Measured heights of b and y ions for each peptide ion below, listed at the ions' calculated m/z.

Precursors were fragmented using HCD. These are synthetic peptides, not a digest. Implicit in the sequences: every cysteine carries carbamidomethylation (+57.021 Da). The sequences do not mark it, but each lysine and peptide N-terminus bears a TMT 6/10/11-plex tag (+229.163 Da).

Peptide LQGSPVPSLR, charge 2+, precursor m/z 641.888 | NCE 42
#1 175.119 : 999 y1
#2 288.203 : 120 y2
#3 343.254 : 669 b1
#4 375.235 : 40 y3
#5 471.313 : 380 b2
#6 472.288 : 400 y4
#7 528.334 : 330 b3
#8 571.356 : 30 y5
#9 615.366 : 889 b4
#10 668.409 : 260 y6
#11 712.419 : 70 b5
#12 755.441 : 90 y7
#13 811.488 : 490 b6
#14 812.462 : 400 y8
#15 940.521 : 320 y9
#16 995.572 : 60 b8

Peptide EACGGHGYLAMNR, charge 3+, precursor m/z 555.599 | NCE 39
#1 175.119 : 230 y1
#2 289.162 : 40 y2
#3 359.213 : 140 b1
#4 420.202 : 100 y3
#5 421.195 : 509 b6^2+
#6 430.250 : 130 b2
#7 449.706 : 589 b7^2+
#8 481.237 : 130 y8^2+
#9 491.239 : 300 y4
#10 531.237 : 190 b8^2+
#11 587.779 : 130 b9^2+
#12 590.281 : 120 b3
#13 604.324 : 460 y5
#14 623.298 : 40 b10^2+
#15 647.302 : 250 b4
#16 653.793 : 40 y12^2+
#17 704.323 : 999 b5
#18 767.387 : 340 y6
#19 824.408 : 969 y7
#20 1075.510 : 40 y10

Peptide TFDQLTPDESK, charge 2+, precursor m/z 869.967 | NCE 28
#1 331.218 : 210 b1
#2 376.276 : 130 y1
#3 463.308 : 240 y2
#4 478.286 : 130 b2
#5 592.350 : 500 y3
#6 593.313 : 999 b3
#7 707.377 : 40 y4
#8 721.372 : 300 b4
#9 804.430 : 799 y5
#10 834.456 : 350 b5
#11 905.478 : 350 y6
#12 935.504 : 410 b6
#13 1018.562 : 120 y7
#14 1146.620 : 220 y8
#15 1147.583 : 210 b8
#16 1261.647 : 40 y9
#17 1276.626 : 40 b9
#18 1363.658 : 20 b10
#19 1408.716 : 30 y10

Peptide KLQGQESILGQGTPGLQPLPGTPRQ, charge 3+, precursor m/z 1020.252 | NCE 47
#1 147.076 : 80 y1
#2 294.218 : 180 b1^2+
#3 303.178 : 20 y2
#4 328.180 : 30 y6^2+
#5 350.760 : 140 b2^2+
#6 400.230 : 350 y3
#7 414.789 : 400 b3^2+
#8 443.300 : 290 b4^2+
#9 501.278 : 40 y4
#10 507.329 : 709 b5^2+
#11 571.850 : 999 b6^2+
#12 587.428 : 579 b1
#13 615.366 : 829 b7^2+
#14 655.352 : 430 y6
#15 671.908 : 90 b8^2+
#16 700.512 : 160 b2
#17 728.450 : 50 b9^2+
#18 756.961 : 20 b10^2+
#19 768.436 : 40 y7
#20 828.571 : 150 b3
#21 865.489 : 300 y8
#22 885.592 : 80 b4
#23 993.548 : 40 y9
#24 1013.651 : 100 b5
#25 1106.632 : 20 y10
#26 1142.693 : 110 b6
#27 1163.653 : 30 y11
#28 1229.725 : 110 b7
#29 1260.706 : 100 y12
#30 1342.809 : 10 b8
#31 1418.775 : 10 y14

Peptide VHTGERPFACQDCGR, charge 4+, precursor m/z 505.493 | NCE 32
#1 175.119 : 240 y1
#2 232.140 : 170 y2
#3 233.652 : 549 b2^2+
#4 284.176 : 130 b3^2+
#5 312.687 : 40 b4^2+
#6 329.239 : 579 b1
#7 392.171 : 999 y3
#8 398.147 : 170 y6^2+
#9 408.894 : 220 b9^3+
#10 455.259 : 100 b6^2+
#11 462.238 : 180 b10^3+
#12 466.298 : 639 b2
#13 507.198 : 949 y4
#14 543.266 : 60 b12^3+
#15 577.319 : 310 b8^2+
#16 612.838 : 789 b9^2+
#17 635.257 : 529 y5
#18 692.853 : 330 b10^2+
#19 698.298 : 140 y11^2+
#20 726.809 : 859 y12^2+
#21 777.333 : 619 y13^2+
#22 795.287 : 220 y6
#23 814.396 : 70 b12^2+
#24 866.324 : 60 y7

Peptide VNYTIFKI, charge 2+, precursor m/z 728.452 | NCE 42
#1 329.239 : 689 b1
#2 443.282 : 739 b2
#3 489.360 : 430 y2
#4 606.345 : 509 b3
#5 636.428 : 659 y3
#6 662.905 : 80 b7^2+
#7 707.393 : 999 b4
#8 749.512 : 230 y4
#9 820.477 : 519 b5
#10 850.560 : 230 y5
#11 967.545 : 200 b6
#12 1013.623 : 150 y6
#13 1127.666 : 160 y7

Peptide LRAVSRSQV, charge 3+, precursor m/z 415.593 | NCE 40
#1 118.086 : 329 y1
#2 246.145 : 33 y2
#3 250.181 : 724 b2^2+
#4 285.700 : 110 b3^2+
#5 333.177 : 33 y3
#6 335.234 : 263 b4^2+
#7 343.254 : 549 b1
#8 378.750 : 373 b5^2+
#9 451.762 : 33 y8^2+
#10 456.801 : 99 b6^2+
#11 489.278 : 88 y4
#12 500.317 : 999 b7^2+
#13 576.310 : 790 y5
#14 675.378 : 263 y6
#15 746.416 : 351 y7
#16 756.493 : 77 b5